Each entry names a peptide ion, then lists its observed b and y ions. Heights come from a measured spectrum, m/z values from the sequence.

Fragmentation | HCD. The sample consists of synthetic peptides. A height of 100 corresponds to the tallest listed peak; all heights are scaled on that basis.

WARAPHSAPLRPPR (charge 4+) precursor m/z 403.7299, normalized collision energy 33
175.1190 25 y1
185.1159 3 y3^2
243.1346 3 b4^2
272.1717 5 y2
291.6610 4 b5^2
344.2017 4 y9^3
360.1904 8 b6^2
368.2348 31 y6^2
369.2245 31 y3
376.5526 6 y10^3
400.2316 6 y11^3
403.7534 20 y7^2
414.2248 9 b3
415.2318 3 b11^3
439.2250 6 b8^2
447.2694 100 y8^2
452.2654 10 y12^3
475.9444 93 y13^3
485.2619 14 b4
487.7514 3 b9^2
515.7989 22 y9^2
544.2934 4 b10^2
564.3253 17 y10^2
582.3147 4 b5
599.8438 10 y11^2
735.4624 4 y6

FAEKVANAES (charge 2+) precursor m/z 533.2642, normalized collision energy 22
106.0499 38 y1
219.1128 29 b2
235.0925 14 y2
306.1296 5 y3
348.1554 5 b3
416.2216 29 b8^2
476.2504 5 b4
480.7429 100 b9^2
575.3188 10 b5
646.3559 19 b6
718.3730 5 y7
760.3988 19 b7
831.4359 67 b8
847.4156 33 y8
918.4527 10 y9
960.4785 24 b9

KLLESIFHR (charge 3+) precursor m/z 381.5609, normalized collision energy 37
156.5926 12 y2^2
175.1190 83 y1
230.1268 9 y3^2
242.1863 4 b2
286.6688 1 y4^2
312.1779 57 y2
355.2704 8 b3
459.2463 100 y3
484.3130 4 b4
571.3450 5 b5
572.3303 13 y4
659.3624 31 y5
788.4050 24 y6
901.4890 6 y7

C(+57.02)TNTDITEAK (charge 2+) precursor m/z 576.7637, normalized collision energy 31
147.1128 14 y1
218.1499 37 y2
262.0856 42 b2
347.1925 15 y3
376.1285 9 b3
448.2402 41 y4
477.1762 4 b4
561.3243 28 y5
592.2031 8 b5
676.3512 33 y6
705.2872 2 b6
777.3989 44 y7
806.3349 7 b7
891.4418 100 y8
992.4895 28 y9

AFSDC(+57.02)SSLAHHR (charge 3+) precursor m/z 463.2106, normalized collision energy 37
175.1190 82 y1
219.1128 24 b2
225.1220 10 y3^2
260.6406 6 y4^2
312.1779 79 y2
317.1826 3 y5^2
360.6986 12 y6^2
404.2146 9 y7^2
449.2368 65 y3
484.2300 27 y8^2
520.2739 100 y4
541.7435 11 y9^2
585.2595 17 y10^2
633.3580 47 y5
720.3900 74 y6
807.4220 87 y7
967.4526 22 y8

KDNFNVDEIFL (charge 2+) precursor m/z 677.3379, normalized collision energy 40
132.1019 40 y1
244.1292 9 b2
279.1703 100 y2
310.1454 4 b5^2
358.1721 14 b3
505.2405 15 b4
619.2834 21 b5
718.3519 23 b6
833.3788 31 b7
962.4214 51 b8
1075.5055 14 b9

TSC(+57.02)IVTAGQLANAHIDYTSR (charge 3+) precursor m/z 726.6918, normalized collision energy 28
175.1190 5 y1
189.0870 8 b2
349.1176 31 b3
363.1987 4 y3
462.2017 18 b4
526.2620 14 y4
538.7596 3 y9^2
561.2701 4 b5
574.2782 8 y10^2
630.8202 8 y11^2
641.2889 14 y5
723.3602 58 y13^2
754.3730 13 y6
758.8788 44 y14^2
809.4026 100 y15^2
858.9368 97 y16^2
891.4319 20 y7
915.4789 29 y17^2
962.4690 13 y8
995.4942 5 y18^2
1076.5120 17 y9
1147.5491 21 y10
1260.6332 8 y11

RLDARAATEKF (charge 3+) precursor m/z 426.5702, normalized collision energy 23
166.0863 24 y1
294.1812 4 y2
306.6824 1 b5^2
377.7196 1 b7^2
385.2194 60 b3
428.2434 6 b8^2
447.2456 100 y8^2
492.7647 49 b9^2
556.8122 72 b10^2

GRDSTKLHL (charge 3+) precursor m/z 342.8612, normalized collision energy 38
132.1019 26 y1
165.0820 1 b3^2
214.1299 42 b2
269.1608 100 y2
329.1568 82 b3
379.7114 5 b7^2
382.2449 15 y3
416.1888 35 b4
448.2408 4 b8^2
510.3398 4 y4
517.2365 14 b5
645.3315 33 b6
758.4155 2 b7

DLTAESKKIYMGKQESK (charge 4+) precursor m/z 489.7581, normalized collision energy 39
147.1128 92 y1
229.1183 54 b2
234.1448 85 y2
330.1660 10 b3
338.6848 11 y6^2
363.1874 21 y3
404.2051 16 y7^2
476.2623 11 y12^3
485.7368 21 y8^2
491.2460 35 y4
542.2788 14 y9^2
542.9555 30 y14^3
576.6381 15 y15^3
606.3263 21 y10^2
619.3409 25 y5
670.3738 18 y11^2
676.3624 100 y6
713.8898 28 y12^2
778.4111 27 y13^2
807.4029 61 y7
813.9296 15 y14^2
970.4662 63 y8
1083.5503 33 y9
1211.6453 14 y10

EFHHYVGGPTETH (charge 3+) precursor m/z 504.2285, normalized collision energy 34
129.0659 2 y2^2
156.0768 100 y1
257.1244 29 y2
292.6374 25 y5^2
357.6534 3 b5^2
386.1670 6 y3
414.1772 12 b3
487.2147 15 y4
549.2542 4 y10^2
551.2361 16 b4
584.2675 13 y5
641.2889 7 y6
698.3104 26 y7
714.2994 8 b5
797.3788 4 y8
927.4108 3 b8

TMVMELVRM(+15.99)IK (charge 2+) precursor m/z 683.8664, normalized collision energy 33
147.1128 23 y1
233.0954 100 b2
332.1638 39 b3
480.7539 5 b8^2
518.2881 11 y8^2
563.3334 9 y4
567.8223 30 y9^2
592.2469 5 b5
633.3425 9 y10^2
662.4018 14 y5
775.4858 16 y6
904.5284 32 y7
960.5005 12 b8
1035.5690 58 y8
1107.5359 7 b9
1134.6373 36 y9